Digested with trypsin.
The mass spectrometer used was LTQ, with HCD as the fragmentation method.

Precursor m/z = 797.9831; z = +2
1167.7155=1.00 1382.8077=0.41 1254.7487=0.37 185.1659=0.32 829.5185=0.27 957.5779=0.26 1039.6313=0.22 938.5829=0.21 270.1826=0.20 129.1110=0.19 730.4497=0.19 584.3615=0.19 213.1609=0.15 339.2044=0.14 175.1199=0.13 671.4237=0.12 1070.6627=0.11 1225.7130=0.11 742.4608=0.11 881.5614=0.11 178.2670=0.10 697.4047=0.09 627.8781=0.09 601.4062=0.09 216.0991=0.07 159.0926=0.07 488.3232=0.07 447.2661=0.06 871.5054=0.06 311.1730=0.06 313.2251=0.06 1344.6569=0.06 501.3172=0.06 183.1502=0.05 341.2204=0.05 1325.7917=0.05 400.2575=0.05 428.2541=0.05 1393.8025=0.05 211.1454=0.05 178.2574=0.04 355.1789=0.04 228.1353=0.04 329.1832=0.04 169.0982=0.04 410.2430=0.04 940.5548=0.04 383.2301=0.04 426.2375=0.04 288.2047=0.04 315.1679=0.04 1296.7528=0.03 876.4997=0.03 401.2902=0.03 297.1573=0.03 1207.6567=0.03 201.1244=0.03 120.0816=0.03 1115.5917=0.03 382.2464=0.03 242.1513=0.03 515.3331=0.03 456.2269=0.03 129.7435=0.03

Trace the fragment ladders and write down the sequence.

Charge 2+ and m/z 797.9831 put the neutral mass of the precursor at 1593.952 Da.

The y series is read from the C-terminus and starts from water plus a proton (19.018):
y1 175.1199: +156.1021 = R
y2 288.2047: +113.0848 = L/I
y3 401.2902: +113.0855 = L/I
y4 488.3232: +87.0330 = S
y5 601.4062: +113.0830 = L/I
y6 730.4497: +129.0435 = E
y7 829.5185: +99.0688 = V
y8 957.5779: +128.0594 = Q
y9 1070.6627: +113.0848 = L/I
y10 1167.7155: +97.0528 = P
y11 1254.7487: +87.0332 = S
y12 1325.7917: +71.0430 = A
y13 1382.8077: +57.0160 = G
Step from the last y ion to MH+: 212.15 = possibly L/I + V (order not shown)

b ions: N-terminus first, starting mass one proton (1.007):
b2 213.1609: +212.1536 = possibly L/I + V (order not shown)
b3 270.1826: +57.0217 = G
b4 341.2204: +71.0378 = A
b5 428.2541: +87.0337 = S

Combined: <gap 212.1536>GASPLQVELSLLR. These steps give only the mass of each gap. Read L as L or I.

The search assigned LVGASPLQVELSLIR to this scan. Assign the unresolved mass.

The gap of 212.1536 is LV, calculated 212.152.
Total: 1593.945 Da calculated, 1593.952 Da from the precursor.

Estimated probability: 99%
What each peak is:
175.1199 → y1
183.1502 → int(PL-CO)
185.1659 → a2
201.1244 → int(LS)
211.1454 → int(PL)
213.1609 → b2
216.0991 → int(GAS)
228.1353 → int(QV)
242.1513 → int(LQ)
270.1826 → b3
288.2047 → y2
313.2251 → a4
315.1679 → int(VGAS)
339.2044 → int(PLQ)
341.2204 → b4
400.2575 → a5
401.2902 → y3
410.2430 → b5-H2O
426.2375 → int(SPLQ)
428.2541 → b5
488.3232 → y4
584.3615 → y10^2+
601.4062 → y5
627.8781 → y11^2+
730.4497 → y6
829.5185 → y7
940.5548 → y8-NH3
957.5779 → y8
1070.6627 → y9
1167.7155 → y10
1254.7487 → y11
1325.7917 → y12
1382.8077 → y13
Further peaks fit a co-eluting peptide: TTPAWTGPLGVLINR, 2+, precursor 798.45. Ions: y4 515.3331, y6 671.4237, y8 881.5614, y9 938.5829, y10 1039.6313, y11 1225.7130, y12 1296.7528, y13 1393.8025